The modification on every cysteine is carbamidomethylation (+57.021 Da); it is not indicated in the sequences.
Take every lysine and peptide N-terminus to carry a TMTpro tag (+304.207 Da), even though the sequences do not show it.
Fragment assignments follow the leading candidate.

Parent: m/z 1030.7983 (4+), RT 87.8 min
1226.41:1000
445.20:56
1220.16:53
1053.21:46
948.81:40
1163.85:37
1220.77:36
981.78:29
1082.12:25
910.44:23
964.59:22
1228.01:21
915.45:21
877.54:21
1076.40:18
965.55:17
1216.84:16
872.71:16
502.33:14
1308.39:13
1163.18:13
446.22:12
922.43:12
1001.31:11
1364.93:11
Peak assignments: y4 (445.20), y5 (877.54), y6 (964.59), b20³⁺ (910.44), b21³⁺ (948.81), b22³⁺ (981.78), b25³⁺ (1082.12), b26³⁺ (1226.41), y4 M+1 (446.22), y6 M+1 (965.55)
Best match: LHEEEIQELQAQIQEQHVQIDVDVSKPDLT
ID confidence: uncertain, 60%
Alternatives: none
Measured neutral mass: 4119.164 Da

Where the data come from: The analysed material came from Homo sapiens. Recorded for this sample: material: retina (macular punch inferior to fovea); mixed in multiplex: post-mortem interval 12 h and 18 h, 7 donors; fraction: high pH fraction 23% acetonitrile. The protein sample was treated with trypsin for digestion. Fragmentation was carried out by CID, with Orbitrap Eclipse as the instrument. Fragment tolerance: 0.5 m/z.